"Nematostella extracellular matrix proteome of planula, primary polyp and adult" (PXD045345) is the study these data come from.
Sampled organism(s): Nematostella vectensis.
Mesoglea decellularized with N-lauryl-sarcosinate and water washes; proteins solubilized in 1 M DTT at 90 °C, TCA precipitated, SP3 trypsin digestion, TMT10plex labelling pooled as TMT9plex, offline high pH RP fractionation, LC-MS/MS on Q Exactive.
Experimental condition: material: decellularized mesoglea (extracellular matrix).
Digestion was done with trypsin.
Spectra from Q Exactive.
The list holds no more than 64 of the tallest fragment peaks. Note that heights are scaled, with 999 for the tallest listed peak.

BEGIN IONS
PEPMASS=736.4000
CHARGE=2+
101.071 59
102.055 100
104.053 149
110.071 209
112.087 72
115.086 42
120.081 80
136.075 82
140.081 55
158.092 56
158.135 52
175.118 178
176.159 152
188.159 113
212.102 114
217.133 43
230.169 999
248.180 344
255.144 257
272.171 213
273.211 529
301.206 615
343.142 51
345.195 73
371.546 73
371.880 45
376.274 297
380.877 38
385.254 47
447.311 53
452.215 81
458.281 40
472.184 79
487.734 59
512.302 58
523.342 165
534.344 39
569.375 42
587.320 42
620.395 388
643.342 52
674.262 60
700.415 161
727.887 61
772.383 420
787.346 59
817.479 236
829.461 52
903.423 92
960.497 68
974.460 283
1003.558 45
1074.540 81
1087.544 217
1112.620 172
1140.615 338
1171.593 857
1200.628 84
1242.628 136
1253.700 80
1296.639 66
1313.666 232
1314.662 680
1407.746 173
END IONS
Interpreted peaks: y1 (175.118); y2 (272.171); y3 (385.254); y5 (569.375); y6 (700.415); y7 (829.461); y8 (960.497); y9 (1074.540); y10 (1171.593); b1 (301.206); b3 (512.302); b4 (643.342); b5 (772.383); b6 (903.423); b7 (974.460); b8 (1087.544); b9 (1200.628); y1-NH3 (158.092); y2-NH3 (255.144); a1 (273.211); precursor-NH3++ (727.887); PN internal (212.102); PNM internal (343.142); PNME internal (472.184); PNMEMA internal (674.262); immonium E (102.055); immonium M (104.053); immonium R-NH3 (112.087); whole tag (230.169)
Top candidate: (tmt)-APNMEMALLPR [almost certain]
Modifications: a TMT 6/10/11-plex tag on the N-terminus; Chemical formula: C61[13C]4H111N16[15N]O17S2; Error: -2.4 ppm; Explained intensity: 56%; Bonds covered: 10 of 10; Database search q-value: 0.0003; From protein: Cadherin domain-containing protein (NEMVEDRAFT_v1g207897, A7S788); Protein positions: 708-718; Protein's organism: Nematostella vectensis; Neutral mass: 1470.785 Da; Order not shown by the fragments: none